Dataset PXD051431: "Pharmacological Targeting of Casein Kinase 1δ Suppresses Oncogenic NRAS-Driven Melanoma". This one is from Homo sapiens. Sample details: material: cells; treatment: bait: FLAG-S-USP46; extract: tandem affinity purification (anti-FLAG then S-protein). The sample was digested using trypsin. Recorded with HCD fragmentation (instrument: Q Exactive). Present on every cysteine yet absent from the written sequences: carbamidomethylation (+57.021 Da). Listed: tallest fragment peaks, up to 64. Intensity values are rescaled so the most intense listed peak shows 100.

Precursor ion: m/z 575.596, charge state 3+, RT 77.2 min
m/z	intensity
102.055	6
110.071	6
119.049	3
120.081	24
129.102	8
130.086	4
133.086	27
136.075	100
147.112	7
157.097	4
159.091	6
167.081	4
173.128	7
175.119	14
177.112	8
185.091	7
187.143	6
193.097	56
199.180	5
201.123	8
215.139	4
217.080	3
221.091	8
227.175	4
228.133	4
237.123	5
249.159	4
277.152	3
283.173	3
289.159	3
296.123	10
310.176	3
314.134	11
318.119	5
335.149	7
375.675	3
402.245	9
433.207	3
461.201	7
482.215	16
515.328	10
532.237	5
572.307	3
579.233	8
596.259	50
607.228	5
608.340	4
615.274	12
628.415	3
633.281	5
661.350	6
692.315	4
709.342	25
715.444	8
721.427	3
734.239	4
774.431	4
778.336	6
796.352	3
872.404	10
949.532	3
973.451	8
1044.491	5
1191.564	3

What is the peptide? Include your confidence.
GYPSEFATYLNFCR
Probability: 0.99
Runners-up: none

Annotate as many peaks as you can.
175.119 [y1], 335.149 [y2], 482.215 [y3], 596.259 [y4], 709.342 [y5], 872.404 [y6], 973.451 [y7], 1044.491 [y8], 1191.564 [y9], 221.091 [b2], 318.119 [y2-NH3], 579.233 [y4-NH3], 692.315 [y5-NH3], 193.097 [a2], 157.097 [int(PS-CO)], 167.081 [int(PS-H2O)], 185.091 [int(PS)], 217.080 [int(SE)], 228.133 [int(LN)], 249.159 [int(YL-CO)], 277.152 [int(YL)], 296.123 [int(PSE-H2O)], 314.134 [int(PSE)], 461.201 [int(PSEF)], 532.237 [int(PSEFA)], 633.281 [int(PSEFAT)], 102.055 [imm E], 120.081 [imm F], 136.075 [imm Y]